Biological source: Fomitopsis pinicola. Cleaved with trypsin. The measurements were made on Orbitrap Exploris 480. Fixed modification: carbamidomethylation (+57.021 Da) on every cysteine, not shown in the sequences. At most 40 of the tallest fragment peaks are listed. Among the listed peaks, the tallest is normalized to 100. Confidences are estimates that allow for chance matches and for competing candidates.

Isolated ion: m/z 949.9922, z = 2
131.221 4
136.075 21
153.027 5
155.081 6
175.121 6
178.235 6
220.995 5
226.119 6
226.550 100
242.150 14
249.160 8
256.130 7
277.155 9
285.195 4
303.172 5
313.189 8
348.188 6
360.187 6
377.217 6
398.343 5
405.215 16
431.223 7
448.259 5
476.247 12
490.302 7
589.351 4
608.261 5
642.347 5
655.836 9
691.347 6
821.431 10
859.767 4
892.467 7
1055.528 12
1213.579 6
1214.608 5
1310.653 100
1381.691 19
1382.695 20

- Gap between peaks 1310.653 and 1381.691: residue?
  Taking the difference yields 71.038, in agreement with alanine (A), residue mass 71.037.

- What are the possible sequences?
  YLAGLAPGTYAGLYNAAGR (confident, 99%)

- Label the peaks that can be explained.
  136.08 [immonium Y] | 155.08 [int. PG] | 175.12 [y1] | 226.12 [int. APG] | 242.15 [int. LAG] | 249.16 [a2] | 256.13 [int. PGT] | 277.16 [b2] | 313.19 [int. AGLA] | 348.19 [b3] | 377.22 [a4] | 405.22 [b4] | 655.84 [y13++] | 691.35 [y14++] | 821.43 [y8] | 892.47 [y9] | 1055.53 [y10] | 1310.65 [y13] | 1381.69 [y14] | 1382.70 [y14 iso1]

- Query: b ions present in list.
  b2, b3 and b4.

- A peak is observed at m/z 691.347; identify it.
  Assignment for m/z 691.347: y14++, i.e. the last 14 residues (APGTYAGLYNAAGR), charge 2+.

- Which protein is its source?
  tripeptidyl-peptidase II (FOMPIDRAFT_1125451, S8E669, Fomitopsis schrenkii), residues 478 to 496.

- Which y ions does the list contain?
  y1, y8, y9, y10, y13 and y14.